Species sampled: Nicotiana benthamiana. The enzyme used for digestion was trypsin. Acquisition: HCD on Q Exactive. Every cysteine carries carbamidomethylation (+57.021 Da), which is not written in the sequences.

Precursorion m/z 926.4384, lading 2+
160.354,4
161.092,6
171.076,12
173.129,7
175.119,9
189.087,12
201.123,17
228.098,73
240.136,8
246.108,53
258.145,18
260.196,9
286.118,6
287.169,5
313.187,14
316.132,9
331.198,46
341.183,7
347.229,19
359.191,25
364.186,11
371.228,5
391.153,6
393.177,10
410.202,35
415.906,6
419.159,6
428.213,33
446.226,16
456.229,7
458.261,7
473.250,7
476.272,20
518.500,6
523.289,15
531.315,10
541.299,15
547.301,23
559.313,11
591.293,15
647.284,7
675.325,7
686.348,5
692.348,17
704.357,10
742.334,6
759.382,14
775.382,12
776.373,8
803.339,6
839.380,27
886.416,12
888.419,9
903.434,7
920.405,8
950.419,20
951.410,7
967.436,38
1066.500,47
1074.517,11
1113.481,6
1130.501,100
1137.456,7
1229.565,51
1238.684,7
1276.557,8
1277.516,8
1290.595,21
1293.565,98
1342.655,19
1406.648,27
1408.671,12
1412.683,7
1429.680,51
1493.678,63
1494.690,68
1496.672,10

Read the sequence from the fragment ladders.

A precursor at m/z 926.4384 with charge 2+ means a neutral mass of 1850.862 Da.

y ions read from the C-terminal end; the starting point is water plus a proton (19.018):
y2 260.196: +241.178 = perhaps K + L/I (order unknown)
y3 347.229: +87.033 = S
y4 476.272: +129.043 = E
y5 591.293: +115.021 = D
y6 692.348: +101.055 = T
y7 839.380: +147.032 = M(+15.99)
y8 967.436: +128.056 = Q
y9 1130.501: +163.065 = Y
y10 1293.565: +163.064 = Y
y11 1406.648: +113.083 = L/I
y12 1493.678: +87.030 = S
Last y -> MH+ (whole peptide): 358.19 = an unread stretch

Start at 1.007 (a proton) and follow the b series from the N-terminus:
b2 189.087: +188.080 = perhaps G + M, or S + T (order unknown)
b3 246.108: +57.021 = G
b4 359.191: +113.083 = L/I
b5 446.226: +87.035 = S
b6 559.313: +113.087 = L/I

The steps fix {188.080}GLSLYYQM[Oxidation]TDES{241.178}, where a mass stands for residues that they leave open. L = Leu or Ile.

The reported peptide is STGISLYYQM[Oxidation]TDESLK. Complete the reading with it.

188.080: ST, 188.080 by calculation
241.178: LK, 241.179 by calculation
Peptide mass: 1850.861 Da (calculated).

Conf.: 99%
Annotated peaks:
y2 260.196
y3 347.229
y4 476.272
y5 591.293
y6 692.348
y7 839.380
y8 967.436
y9 1130.501
y10 1293.565
y10++ 647.284
y11 1406.648
y12 1493.678
b2 189.087
b3 246.108
b4 359.191
b5 446.226
b6 559.313
y4-H2O 458.261
y6-NH3 675.325
y7-CH4SO 775.382
y8-NH3 950.419
y9-CH4SO 1066.500
y9-NH3 1113.481
y10-CH4SO 1229.565
y11-CH4SO 1342.655
y12-CH4SO 1429.680
b2-H2O 171.076
b3-H2O 228.098
b4-H2O 341.183
b5-H2O 428.213
b6-H2O 541.299
b7-H2O 704.357
a2 161.092
a4 331.198
a6 531.315
int. IS-CO 173.129
int. IS 201.123
int. GIS-H2O 240.136
int. GIS 258.145
int. SLY 364.186
int. GISL 371.228
y12 isotope 1494.690